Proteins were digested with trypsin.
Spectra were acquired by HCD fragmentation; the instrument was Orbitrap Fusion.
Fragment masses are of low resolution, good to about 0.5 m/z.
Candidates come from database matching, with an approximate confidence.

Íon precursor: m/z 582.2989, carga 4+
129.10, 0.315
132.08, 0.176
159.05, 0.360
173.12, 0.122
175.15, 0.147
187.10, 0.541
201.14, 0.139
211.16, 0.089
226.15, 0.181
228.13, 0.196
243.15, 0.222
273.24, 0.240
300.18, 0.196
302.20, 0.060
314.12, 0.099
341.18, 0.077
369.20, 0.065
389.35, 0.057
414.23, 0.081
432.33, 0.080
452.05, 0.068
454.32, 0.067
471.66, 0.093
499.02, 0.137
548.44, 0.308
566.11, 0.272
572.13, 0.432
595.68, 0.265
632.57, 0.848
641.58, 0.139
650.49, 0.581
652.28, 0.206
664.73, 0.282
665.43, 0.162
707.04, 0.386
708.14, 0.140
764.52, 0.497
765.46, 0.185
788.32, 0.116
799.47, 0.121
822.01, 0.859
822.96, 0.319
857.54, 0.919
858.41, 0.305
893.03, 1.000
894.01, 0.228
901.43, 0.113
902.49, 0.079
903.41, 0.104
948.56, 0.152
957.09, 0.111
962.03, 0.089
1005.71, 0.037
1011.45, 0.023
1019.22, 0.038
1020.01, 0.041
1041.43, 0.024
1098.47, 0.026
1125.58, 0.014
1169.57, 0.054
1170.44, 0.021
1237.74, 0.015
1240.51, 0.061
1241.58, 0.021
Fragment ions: 175.15 -> y1 | 432.33 -> y3 | 273.24 -> y4^2 | 788.32 -> y6 | 901.43 -> y7 | 650.49 -> y10^2 | 707.04 -> y11^2 | 471.66 -> y11^3 | 764.52 -> y12^2 | 822.01 -> y13^2 | 548.44 -> y13^3 | 857.54 -> y14^2 | 572.13 -> y14^3 | 893.03 -> y15^2 | 595.68 -> y15^3 | 957.09 -> y16^2 | 187.10 -> b2 | 300.18 -> b3 | 414.23 -> b4 | 799.47 -> b8 | 641.58 -> y10-H2O^2 | 159.05 -> a2 | 902.49 -> y7 M+1
Peptide: DALNQAADDLNQRLQDLKER, 0.99
Modified residues: none
Chemical formula: C95H160N32O36
Theoretical neutral mass: 2325.1673 Da
Cleavages seen: 14 of 19
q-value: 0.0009
Order not fixed by the main ion series: D1-A2, N11-R13, Q15-D16, K18-E19